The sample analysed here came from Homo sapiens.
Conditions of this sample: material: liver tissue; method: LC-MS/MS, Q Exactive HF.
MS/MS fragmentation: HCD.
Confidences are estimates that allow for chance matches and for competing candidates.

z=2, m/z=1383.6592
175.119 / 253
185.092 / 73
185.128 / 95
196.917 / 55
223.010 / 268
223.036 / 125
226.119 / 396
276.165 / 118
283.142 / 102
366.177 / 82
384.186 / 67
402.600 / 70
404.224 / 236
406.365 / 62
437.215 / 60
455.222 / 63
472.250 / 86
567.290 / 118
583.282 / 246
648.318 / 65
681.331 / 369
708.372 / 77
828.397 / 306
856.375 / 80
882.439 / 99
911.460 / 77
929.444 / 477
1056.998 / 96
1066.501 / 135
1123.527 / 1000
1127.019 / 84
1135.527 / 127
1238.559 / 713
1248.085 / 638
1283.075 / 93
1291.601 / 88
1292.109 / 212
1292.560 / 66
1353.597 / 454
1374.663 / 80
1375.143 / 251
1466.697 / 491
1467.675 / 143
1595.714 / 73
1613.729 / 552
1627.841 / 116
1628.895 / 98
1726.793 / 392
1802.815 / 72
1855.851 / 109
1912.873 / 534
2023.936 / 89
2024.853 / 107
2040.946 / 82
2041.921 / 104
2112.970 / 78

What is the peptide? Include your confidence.
#1 ALSPQGTAQGELFLDDGHTFNYQTR (confident, 99%)

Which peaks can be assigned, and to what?
175.119 y1, 185.092 SP internal, 185.128 b2, 226.119 PQ internal, 276.165 y2, 283.142 PQG internal, 384.186 PQGT internal, 404.224 y3, 455.222 PQGTA internal, 567.290 y4, 583.282 PQGTAQ internal, 681.331 y5, 708.372 b8-18, 828.397 y6, 911.460 b10, 929.444 y7, 1066.501 y8, 1123.527 y9, 1127.019 y20-17^2, 1135.527 y20^2, 1238.559 y10, 1248.085 y22^2, 1283.075 y23-17^2, 1291.601 y23^2, 1292.109 y23^2 13C, 1353.597 y11, 1374.663 precursor-18^2, 1375.143 precursor-17^2, 1595.714 y13-18, 1613.729 y13, 1726.793 y14, 1855.851 y15, 1912.873 y16, 2023.936 y17-17, 2040.946 y17

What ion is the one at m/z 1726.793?
Assignment for m/z 1726.793: y14, i.e. the last 14 residues (LFLDDGHTFNYQTR), charge 1+.

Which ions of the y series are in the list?
y1, y2, y3, y4, y5, y6, y7, y8, y9, y10, y11, y13, y14, y15, y16, y17, y20, y22 and y23.

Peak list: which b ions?
b2 and b10.

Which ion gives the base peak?
The peak at m/z 1123.527 is the ion y9, which here means the last 9 residues (GHTFNYQTR), charge 1+.